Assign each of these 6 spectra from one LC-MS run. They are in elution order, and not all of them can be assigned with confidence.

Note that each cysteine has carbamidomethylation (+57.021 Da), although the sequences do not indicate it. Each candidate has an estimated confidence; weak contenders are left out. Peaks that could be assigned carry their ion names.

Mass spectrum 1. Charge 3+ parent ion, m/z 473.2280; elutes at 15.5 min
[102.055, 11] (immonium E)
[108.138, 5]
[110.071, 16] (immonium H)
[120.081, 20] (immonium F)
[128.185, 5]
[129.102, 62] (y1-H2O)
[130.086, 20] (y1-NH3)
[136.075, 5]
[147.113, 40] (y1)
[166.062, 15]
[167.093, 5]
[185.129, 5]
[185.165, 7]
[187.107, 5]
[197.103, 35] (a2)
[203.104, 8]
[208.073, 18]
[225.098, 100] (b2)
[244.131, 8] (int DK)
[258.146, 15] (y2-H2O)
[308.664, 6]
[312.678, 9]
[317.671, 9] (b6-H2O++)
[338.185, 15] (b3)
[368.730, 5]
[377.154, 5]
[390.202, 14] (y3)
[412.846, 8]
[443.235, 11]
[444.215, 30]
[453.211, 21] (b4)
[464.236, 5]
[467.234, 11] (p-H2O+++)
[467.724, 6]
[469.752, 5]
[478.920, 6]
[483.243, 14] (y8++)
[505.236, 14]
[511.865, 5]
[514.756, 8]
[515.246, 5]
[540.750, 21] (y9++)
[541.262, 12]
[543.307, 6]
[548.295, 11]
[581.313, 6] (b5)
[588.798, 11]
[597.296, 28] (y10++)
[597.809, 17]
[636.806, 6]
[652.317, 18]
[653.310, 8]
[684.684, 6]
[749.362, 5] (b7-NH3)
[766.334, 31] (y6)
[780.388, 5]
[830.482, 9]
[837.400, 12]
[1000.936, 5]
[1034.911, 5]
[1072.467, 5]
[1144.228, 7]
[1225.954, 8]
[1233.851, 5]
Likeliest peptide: SHIDKANFN[+0.9840]NEK
Reliability: fairly confident, 90%
Not ruled out: SHIDKAN[+0.9840]FNNEK - doubtful, 5%
Modified residues: deamidation on N9 | Precursor mass error: -0.8 ppm

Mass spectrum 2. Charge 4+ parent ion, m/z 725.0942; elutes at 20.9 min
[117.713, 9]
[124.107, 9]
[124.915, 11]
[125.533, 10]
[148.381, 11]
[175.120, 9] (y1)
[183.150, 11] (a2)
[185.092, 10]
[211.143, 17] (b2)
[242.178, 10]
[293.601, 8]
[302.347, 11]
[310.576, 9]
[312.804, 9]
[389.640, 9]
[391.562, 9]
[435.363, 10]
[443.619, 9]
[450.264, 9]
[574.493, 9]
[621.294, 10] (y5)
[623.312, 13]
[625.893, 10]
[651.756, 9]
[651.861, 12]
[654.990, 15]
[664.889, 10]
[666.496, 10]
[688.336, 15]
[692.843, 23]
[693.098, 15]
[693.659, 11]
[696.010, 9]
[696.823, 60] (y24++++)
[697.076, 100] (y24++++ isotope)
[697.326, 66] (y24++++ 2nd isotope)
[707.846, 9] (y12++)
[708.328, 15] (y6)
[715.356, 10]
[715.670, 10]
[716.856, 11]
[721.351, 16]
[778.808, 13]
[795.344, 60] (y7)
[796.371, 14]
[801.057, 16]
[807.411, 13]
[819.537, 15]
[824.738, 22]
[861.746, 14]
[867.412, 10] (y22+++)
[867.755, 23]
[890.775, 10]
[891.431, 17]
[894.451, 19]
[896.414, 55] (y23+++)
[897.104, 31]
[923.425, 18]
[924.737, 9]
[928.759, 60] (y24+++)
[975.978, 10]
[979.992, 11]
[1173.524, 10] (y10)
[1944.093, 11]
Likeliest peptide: IPSQAQEYGHKEN[+0.9840]KISYQSSSTEER
Reliability: doubtful, 35%
Not ruled out: IPSQAQ[+0.9840]EYGHKENKISYQSSSTEER - doubtful, 20%; IPSQ[+0.9840]AQEYGHKENKISYQSSSTEER - doubtful, 15%; IPSQAQEYGHKENKISYQSSSTEER as its M+1 isotope - doubtful, 15%

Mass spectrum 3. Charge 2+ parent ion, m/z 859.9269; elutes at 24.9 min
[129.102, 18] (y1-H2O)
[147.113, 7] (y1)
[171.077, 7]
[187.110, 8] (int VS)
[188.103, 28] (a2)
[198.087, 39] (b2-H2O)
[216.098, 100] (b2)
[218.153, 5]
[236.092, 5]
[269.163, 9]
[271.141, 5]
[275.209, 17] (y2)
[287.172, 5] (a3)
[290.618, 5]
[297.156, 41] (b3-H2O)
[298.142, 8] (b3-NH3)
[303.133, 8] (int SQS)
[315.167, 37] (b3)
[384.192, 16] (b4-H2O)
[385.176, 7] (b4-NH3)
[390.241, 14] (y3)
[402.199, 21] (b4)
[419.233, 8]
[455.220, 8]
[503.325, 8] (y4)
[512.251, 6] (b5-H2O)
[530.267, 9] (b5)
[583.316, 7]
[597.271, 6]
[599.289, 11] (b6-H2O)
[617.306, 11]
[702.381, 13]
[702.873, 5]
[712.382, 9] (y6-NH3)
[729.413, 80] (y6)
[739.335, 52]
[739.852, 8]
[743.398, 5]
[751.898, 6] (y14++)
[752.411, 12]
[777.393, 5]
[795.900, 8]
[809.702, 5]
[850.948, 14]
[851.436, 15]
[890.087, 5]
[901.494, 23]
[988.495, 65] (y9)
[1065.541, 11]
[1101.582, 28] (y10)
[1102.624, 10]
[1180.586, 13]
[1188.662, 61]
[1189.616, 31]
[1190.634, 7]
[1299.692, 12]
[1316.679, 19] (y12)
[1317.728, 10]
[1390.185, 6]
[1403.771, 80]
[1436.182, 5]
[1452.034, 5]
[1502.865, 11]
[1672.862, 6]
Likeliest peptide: NTVSQSISGDPEIDKK as its M+1 isotope
Reliability: fairly confident, 90%
Modified residues: none

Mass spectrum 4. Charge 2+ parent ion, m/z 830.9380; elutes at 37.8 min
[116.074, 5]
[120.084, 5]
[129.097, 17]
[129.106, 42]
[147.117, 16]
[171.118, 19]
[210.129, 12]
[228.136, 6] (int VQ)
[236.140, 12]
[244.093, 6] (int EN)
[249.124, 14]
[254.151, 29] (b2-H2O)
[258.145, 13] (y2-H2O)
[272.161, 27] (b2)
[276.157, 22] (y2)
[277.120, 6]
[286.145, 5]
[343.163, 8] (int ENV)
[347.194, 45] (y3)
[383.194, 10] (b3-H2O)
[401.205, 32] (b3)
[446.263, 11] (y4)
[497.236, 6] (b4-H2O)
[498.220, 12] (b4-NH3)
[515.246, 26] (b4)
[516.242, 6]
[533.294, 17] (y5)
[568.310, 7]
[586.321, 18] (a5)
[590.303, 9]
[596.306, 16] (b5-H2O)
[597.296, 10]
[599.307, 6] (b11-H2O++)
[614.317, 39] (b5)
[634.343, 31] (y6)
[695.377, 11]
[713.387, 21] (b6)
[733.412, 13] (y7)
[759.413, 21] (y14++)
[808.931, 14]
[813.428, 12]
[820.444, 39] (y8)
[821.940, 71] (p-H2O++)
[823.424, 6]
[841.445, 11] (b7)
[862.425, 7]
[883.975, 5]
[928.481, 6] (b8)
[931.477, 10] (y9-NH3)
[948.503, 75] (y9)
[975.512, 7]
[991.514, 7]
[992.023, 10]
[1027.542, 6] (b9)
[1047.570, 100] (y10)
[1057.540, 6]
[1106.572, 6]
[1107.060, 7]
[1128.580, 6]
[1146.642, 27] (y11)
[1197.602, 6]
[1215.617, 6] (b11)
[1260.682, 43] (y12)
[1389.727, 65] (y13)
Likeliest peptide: [+42.0106]-TKENVVQSVTSVAEK
Reliability: confident, 99%
Modified residues: acetylation on the N-terminus | Precursor mass error: -3.9 ppm

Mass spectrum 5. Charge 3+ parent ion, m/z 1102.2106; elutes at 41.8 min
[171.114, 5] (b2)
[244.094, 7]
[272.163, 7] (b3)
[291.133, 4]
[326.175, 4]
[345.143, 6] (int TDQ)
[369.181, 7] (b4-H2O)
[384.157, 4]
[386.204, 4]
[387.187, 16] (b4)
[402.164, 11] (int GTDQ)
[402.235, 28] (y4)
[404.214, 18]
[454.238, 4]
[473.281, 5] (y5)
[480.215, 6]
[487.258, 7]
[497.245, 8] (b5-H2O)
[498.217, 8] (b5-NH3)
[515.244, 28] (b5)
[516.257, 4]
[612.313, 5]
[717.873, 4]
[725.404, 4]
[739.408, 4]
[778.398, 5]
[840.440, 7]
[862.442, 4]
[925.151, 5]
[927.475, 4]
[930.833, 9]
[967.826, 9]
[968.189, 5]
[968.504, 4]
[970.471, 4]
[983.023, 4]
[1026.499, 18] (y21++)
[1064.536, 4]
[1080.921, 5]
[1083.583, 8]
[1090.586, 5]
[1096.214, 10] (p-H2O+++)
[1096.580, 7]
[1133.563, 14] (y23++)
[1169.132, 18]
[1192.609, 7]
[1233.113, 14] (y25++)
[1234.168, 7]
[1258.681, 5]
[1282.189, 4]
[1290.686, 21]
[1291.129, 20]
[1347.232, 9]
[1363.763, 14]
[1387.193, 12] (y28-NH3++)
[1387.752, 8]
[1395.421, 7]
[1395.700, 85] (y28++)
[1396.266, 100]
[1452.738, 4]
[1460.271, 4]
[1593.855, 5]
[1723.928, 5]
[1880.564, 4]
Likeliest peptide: LGTDQPLDQATISLQM[+15.9949]GTNKGASQAGMTAPGTK
Reliability: tentative, 45%
Not ruled out: LGTDQPLDQATISLQMGTNKGASQAGM[+15.9949]TAPGTK - tentative, 40%

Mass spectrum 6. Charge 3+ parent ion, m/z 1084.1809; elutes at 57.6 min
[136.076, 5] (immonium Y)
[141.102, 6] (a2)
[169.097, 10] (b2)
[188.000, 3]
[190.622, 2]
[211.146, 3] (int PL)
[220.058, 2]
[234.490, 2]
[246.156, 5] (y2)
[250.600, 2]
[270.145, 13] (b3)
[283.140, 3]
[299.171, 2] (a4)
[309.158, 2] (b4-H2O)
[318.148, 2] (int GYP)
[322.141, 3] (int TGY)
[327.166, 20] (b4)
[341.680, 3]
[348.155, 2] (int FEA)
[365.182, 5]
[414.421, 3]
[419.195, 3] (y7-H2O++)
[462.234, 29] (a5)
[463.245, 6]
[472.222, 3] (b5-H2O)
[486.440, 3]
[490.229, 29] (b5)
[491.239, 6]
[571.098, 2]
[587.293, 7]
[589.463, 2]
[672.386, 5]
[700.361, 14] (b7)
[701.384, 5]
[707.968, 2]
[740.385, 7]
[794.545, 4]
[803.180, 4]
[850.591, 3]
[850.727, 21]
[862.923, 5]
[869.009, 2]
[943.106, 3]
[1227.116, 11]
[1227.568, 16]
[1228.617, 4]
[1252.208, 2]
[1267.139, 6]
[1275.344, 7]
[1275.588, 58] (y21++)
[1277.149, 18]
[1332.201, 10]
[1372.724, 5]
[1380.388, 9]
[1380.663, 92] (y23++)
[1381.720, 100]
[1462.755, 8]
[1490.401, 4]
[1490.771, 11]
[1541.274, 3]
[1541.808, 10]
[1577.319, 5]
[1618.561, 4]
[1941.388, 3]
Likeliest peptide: PATGYPLPPQIFNESQYRGDYDAFFEAR as its M+1 isotope
Reliability: fairly confident, 90%
Modified residues: none

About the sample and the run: This one is from Homo sapiens. Digest: trypsin. Frag. method: HCD.